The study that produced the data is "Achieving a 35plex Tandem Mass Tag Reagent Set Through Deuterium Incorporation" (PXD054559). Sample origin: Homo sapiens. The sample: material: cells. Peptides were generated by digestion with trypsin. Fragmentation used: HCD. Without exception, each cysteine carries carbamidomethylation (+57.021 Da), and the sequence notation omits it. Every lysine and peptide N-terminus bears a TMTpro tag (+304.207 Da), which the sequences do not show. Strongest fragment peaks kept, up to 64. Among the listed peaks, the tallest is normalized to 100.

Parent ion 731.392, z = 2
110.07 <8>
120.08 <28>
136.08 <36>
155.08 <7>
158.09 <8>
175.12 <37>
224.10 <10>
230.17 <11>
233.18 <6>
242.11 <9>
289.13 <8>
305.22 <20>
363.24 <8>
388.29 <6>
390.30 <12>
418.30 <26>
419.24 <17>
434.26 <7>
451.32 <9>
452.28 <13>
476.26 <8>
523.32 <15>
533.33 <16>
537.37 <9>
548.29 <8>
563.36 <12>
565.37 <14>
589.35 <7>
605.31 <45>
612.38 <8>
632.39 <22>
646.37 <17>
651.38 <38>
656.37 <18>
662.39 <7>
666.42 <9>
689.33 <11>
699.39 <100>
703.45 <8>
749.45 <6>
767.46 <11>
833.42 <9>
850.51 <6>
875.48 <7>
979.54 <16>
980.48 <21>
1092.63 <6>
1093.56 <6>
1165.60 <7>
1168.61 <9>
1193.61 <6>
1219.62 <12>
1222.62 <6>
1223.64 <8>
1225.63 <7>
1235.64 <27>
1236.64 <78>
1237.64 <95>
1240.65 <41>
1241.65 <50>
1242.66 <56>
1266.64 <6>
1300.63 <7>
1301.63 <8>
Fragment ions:
* 175.12 = y1 +R
* 419.24 = y3 +LM
* 548.29 = y4 +E
* 418.30 = b1 +L
* 565.37 = b2 +F
* 666.42 = b3 +T
* 767.46 = b4 +T
* 158.09 = y1-NH3
* 289.13 = y2-NH3
* 833.42 = y7-CH4SO
* 749.45 = b4-H2O
* 850.51 = b5-CH4SO
* 979.54 = b6-CH4SO
* 1092.63 = b7-CH4SO
* 390.30 = a1
* 537.37 = a2
* 699.39 = p-CH4SO²⁺
* 120.08 = F immonium
* 305.22 = intact tag
Shortlist:
  LFTTM[Oxidation]ELMR - 0.99
Mods: oxidation on M5
Backbone bonds with an ion: 7 of 8
Protein match: 26S proteasome non-ATPase regulatory subunit 12 (PSMD12, O00232)
Taxon: Homo sapiens
Order taken from the database: L7-M8